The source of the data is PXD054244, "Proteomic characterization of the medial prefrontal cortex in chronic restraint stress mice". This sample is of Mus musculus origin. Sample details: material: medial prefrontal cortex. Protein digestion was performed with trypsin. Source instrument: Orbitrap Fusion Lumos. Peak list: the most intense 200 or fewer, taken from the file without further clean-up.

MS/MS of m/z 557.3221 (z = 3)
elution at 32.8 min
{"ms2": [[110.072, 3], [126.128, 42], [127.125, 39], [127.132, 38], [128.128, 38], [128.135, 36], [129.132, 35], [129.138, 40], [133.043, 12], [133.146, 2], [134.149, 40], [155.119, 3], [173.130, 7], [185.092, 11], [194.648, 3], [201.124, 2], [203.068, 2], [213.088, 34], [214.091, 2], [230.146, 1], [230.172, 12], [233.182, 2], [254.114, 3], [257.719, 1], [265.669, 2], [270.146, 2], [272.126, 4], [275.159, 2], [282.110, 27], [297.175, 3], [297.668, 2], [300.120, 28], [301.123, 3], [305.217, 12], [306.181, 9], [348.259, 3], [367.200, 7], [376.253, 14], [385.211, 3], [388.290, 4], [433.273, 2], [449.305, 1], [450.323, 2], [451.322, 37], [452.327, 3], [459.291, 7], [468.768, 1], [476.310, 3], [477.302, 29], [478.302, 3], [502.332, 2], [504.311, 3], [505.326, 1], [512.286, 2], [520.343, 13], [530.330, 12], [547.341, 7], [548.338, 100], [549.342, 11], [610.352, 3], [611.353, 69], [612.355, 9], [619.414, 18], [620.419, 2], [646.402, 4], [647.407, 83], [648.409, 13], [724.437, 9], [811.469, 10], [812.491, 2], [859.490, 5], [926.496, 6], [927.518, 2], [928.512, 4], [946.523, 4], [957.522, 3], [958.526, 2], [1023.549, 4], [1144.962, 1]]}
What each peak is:
451.322 → y1
611.353 → y2
306.181 → y2²⁺
724.437 → y3
811.469 → y4
926.496 → y5
1023.549 → y6
376.253 → b1
477.302 → b2
548.338 → b3
647.407 → b4
859.490 → b6
946.523 → b7
297.668 → y2-NH3²⁺
459.291 → b2-H2O
530.330 → b3-H2O
928.512 → b7-H2O
348.259 → a1
449.305 → a2
520.343 → a3
619.414 → a4
173.130 → internal-SL-CO
185.092 → internal-PD-CO
201.124 → internal-SL
203.068 → internal-DS
213.088 → internal-PD
282.110 → internal-PDS-H2O
300.120 → internal-PDS
133.043 → imm C(cam)
305.217 → whole tag
126.128 → reporter
127.125 → reporter
127.132 → reporter
128.128 → reporter
128.135 → reporter
129.132 → reporter
129.138 → reporter
133.146 → reporter
134.149 → reporter
214.091 → internal-PD+i
301.123 → internal-PDS+i
452.327 → y1+i
478.302 → b2+i
549.342 → b3+i
612.355 → y2+i
620.419 → a4+i
648.409 → b4+i
Top hit: [+304.2071]-ATAVPDSLC[+57.0215]K[+304.2071]
Conf.: 99%
Close rivals: -
Modified residues: a TMTpro tag on the N-terminus, carbamidomethylation on C9 and a TMTpro tag on K10
Calculated mass: 1668.9366 Da
Share of listed intensity explained: 91%
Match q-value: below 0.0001
Species: Mus musculus
Residues whose order the peaks leave open: none